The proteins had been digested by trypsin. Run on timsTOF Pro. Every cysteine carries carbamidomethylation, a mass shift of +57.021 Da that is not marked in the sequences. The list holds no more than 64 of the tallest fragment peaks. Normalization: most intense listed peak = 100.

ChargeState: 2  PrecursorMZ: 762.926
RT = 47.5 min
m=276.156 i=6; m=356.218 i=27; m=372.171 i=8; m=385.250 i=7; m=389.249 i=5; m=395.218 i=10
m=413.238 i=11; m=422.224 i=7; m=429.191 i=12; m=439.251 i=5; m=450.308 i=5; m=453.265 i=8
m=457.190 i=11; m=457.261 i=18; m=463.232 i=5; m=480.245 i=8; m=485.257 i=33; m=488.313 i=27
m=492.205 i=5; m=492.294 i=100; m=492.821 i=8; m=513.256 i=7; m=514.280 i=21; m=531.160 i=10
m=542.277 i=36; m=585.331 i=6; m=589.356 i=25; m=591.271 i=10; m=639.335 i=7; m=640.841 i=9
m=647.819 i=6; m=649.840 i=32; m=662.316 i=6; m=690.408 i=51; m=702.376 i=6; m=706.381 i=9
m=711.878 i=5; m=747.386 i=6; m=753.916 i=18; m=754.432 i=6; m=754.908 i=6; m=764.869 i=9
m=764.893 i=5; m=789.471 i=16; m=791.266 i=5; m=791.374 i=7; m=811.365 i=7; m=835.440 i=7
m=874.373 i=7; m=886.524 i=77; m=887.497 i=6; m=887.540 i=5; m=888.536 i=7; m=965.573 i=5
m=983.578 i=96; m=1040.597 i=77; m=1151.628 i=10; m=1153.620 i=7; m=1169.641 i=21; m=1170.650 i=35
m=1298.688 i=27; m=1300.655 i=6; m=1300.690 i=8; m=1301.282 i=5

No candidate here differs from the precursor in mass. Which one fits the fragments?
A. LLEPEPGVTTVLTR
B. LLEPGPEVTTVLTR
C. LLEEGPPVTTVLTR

C fits best. The b and y ion matches total 13 for A, 13 for B and 19 for C.

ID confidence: almost certain, 99%
Peak labels: b3 at 356.218, int. LEE at 372.171, y3 at 389.249, int. LEEG at 429.191, a4 at 457.261, b4 at 485.257, y4 at 488.313, y9++ at 492.294, a5 at 514.280, b5 at 542.277, y11++ at 585.331, y5 at 589.356, b6 at 639.335, y12-H2O++ at 640.841, y12++ at 649.840, y6 at 690.408, y13++ at 706.381, p-H2O++ at 753.916, p-NH3++ at 754.432, y7 at 789.471, b8 at 835.440, y8 at 886.524, y9-H2O at 965.573, y9 at 983.578, y10 at 1040.597, y11-H2O at 1151.628, y11 at 1169.641, y12 at 1298.688